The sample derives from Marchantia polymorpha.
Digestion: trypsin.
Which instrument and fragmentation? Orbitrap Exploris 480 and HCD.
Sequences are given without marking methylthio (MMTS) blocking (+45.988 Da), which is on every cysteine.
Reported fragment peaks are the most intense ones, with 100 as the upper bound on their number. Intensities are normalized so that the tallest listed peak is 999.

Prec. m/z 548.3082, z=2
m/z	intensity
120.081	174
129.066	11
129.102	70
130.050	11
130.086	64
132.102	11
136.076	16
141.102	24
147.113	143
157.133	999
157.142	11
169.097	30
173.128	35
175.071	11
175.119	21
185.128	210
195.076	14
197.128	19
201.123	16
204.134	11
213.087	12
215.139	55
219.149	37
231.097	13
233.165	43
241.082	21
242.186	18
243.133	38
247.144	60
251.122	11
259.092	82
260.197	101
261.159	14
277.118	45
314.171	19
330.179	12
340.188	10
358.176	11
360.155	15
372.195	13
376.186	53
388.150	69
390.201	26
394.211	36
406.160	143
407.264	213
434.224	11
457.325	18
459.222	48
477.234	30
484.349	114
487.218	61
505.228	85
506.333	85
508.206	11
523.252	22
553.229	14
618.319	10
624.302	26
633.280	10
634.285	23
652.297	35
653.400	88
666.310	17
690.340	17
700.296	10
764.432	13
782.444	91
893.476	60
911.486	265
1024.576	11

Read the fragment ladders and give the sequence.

Precursor at m/z 548.3082 and 2+, hence neutral mass 1094.602 Da.

We read the y series from the C-terminus, starting from water plus a proton (19.018):
y1 147.113: +128.095 = K
y2 260.197: +113.084 = L/I
y3 407.264: +147.067 = F
y4 506.333: +99.069 = V
y5 653.400: +147.067 = F
y6 782.444: +129.044 = E
y7 911.486: +129.042 = E
y8 1024.576: +113.090 = L/I
Step from the final y ion to the whole peptide (MH+): 71.03 = A

b ions, from the N-terminus, starting at a proton (1.007):
b2 185.128: +184.121 = a gap, perhaps A + L/I
b3 314.171: +129.043 = E

matched_peptide = AIEEFVFLK; calculated_mass = 1094.601 Da. The steps do not tell L from I, so the letters chosen there are not shown by the ladders.

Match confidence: 99%
Assignments: 147.113: y1 | 260.197: y2 | 407.264: y3 | 506.333: y4 | 653.400: y5 | 782.444: y6 | 911.486: y7 | 1024.576: y8 | 185.128: b2 | 314.171: b3 | 129.102: y1-H2O | 130.086: y1-NH3 | 242.186: y2-H2O | 764.432: y6-H2O | 893.476: y7-H2O | 157.133: a2 | 215.139: internal IE-CO | 219.149: internal FV-CO | 231.097: internal EE-CO | 233.165: internal FL-CO | 241.082: internal EE-H2O | 243.133: internal IE | 247.144: internal FV | 259.092: internal EE | 261.159: internal FL | 277.118: internal EF | 358.176: internal EFV-H2O | 376.186: internal EFV | 388.150: internal EEF-H2O | 394.211: internal FVF | 406.160: internal EEF | 505.228: internal EEFV | 523.252: internal EFVF | 120.081: imm F